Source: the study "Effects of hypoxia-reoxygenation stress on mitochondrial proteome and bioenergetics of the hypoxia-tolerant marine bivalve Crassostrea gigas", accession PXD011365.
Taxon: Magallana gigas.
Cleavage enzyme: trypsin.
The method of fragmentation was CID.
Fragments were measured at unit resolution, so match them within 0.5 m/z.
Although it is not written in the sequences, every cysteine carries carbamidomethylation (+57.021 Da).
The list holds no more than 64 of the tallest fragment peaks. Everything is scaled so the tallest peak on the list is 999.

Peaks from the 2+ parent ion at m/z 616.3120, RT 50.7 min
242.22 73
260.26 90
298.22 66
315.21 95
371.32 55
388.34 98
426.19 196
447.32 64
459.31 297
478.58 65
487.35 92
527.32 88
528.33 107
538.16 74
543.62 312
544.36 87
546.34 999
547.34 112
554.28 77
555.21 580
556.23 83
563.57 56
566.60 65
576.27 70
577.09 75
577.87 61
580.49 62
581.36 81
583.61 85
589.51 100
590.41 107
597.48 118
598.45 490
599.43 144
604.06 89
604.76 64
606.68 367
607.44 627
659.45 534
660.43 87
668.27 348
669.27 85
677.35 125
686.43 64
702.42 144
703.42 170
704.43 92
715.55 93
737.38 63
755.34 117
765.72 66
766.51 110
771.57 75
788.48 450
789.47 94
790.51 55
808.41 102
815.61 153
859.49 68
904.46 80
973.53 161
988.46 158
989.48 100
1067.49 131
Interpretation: EEGQELSAQLK
Posterior probability: 99%
Modifications: none | Monoisotopic mass: 1230.6092 Da | Precursor error: +0.2 ppm | Bond coverage: 7 of 10 | Observed mass: 1230.609 Da
Matched peaks:
m/z 546.34: y5
m/z 607.44: precursor-18^2
m/z 555.21: b5-18
m/z 659.45: y6
m/z 788.48: y7
m/z 668.27: b6-18
m/z 459.31: y4
m/z 426.19: b4-18
m/z 973.53: y9
m/z 1067.49: b10-18
m/z 755.34: b7-18
m/z 547.34: y5 isotope
m/z 528.33: y5-18
m/z 388.34: y3
m/z 789.47: y7 isotope
m/z 487.35: y9^2
m/z 260.26: y2
m/z 660.43: y6 isotope
m/z 771.57: y7-17
m/z 242.22: y2-18
m/z 298.22: b3-18
m/z 686.43: b6
m/z 371.32: y3-17